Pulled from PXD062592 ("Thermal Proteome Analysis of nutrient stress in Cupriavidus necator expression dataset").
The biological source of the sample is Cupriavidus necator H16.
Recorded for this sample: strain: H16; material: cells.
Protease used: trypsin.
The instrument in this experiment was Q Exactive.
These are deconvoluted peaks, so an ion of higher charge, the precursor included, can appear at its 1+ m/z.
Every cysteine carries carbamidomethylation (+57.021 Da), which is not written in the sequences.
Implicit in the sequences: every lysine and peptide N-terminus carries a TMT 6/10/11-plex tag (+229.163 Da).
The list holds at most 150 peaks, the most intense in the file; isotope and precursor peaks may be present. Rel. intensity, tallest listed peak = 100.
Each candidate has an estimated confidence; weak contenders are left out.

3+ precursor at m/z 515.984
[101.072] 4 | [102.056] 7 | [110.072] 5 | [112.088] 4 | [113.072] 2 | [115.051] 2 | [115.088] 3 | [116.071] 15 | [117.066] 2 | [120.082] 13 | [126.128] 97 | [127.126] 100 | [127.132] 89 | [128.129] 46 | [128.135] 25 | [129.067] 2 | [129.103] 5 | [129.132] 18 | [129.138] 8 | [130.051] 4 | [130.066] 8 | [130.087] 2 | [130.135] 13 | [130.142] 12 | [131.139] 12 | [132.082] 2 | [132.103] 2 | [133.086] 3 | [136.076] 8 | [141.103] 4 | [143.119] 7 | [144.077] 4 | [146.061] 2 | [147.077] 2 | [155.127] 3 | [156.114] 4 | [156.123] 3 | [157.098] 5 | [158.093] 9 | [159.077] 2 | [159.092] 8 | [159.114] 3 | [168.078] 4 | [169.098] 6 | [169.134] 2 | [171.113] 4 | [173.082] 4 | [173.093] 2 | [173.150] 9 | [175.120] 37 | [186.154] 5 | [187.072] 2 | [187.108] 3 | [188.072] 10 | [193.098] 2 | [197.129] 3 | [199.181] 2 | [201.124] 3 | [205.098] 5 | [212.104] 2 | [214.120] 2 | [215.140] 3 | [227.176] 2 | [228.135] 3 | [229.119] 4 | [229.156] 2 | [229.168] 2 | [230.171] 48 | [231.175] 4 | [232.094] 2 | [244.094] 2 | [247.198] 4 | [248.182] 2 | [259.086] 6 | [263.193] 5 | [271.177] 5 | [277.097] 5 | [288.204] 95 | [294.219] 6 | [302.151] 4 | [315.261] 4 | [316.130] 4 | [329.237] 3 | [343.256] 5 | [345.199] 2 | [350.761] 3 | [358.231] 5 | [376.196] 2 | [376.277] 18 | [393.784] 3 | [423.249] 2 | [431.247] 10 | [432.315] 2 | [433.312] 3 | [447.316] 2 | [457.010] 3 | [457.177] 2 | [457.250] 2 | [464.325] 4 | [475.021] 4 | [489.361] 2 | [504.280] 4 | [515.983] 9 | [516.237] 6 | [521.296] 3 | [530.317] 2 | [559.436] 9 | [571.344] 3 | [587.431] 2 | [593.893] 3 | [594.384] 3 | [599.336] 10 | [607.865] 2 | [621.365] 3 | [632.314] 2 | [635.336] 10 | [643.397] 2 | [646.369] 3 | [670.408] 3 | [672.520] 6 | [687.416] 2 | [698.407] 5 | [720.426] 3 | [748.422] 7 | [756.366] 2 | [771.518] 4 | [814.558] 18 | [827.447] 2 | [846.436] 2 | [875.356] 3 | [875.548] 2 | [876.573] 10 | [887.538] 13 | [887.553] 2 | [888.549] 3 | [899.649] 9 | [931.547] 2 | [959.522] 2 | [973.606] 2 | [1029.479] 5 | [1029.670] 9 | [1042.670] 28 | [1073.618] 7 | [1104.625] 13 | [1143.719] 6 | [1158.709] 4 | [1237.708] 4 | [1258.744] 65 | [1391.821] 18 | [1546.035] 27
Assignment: KINIDTDIR
Confidence: 99%
Intensity explained: 59%; Bonds covered: 8 of 8; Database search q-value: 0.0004; Protein match: Fructose-1,6-bisphosphate aldolase (fba, Q0KE54); Species: Cupriavidus necator
Matched peaks: y1 175.120, y2 288.204, y4 504.280, y7 846.436, y8 959.522, b1 587.431, b1 2+ 294.219, b2 2+ 350.761, b3 814.558, b4 2+ 464.325, b5 1042.670, b6 1143.719, b7 1258.744, y1-NH3 158.093, y2-NH3 271.177, b7-NH3 2+ 621.365, a1 559.436, a2 672.520, p 3+ 515.983, immonium R-NH3 112.088, tag ion 230.171, reporter 126.128, reporter 127.126, reporter 127.132, reporter 128.129, reporter 128.135, reporter 129.132, reporter 129.138, reporter 130.135, reporter 130.142, reporter 131.139, tag ion 13C 231.175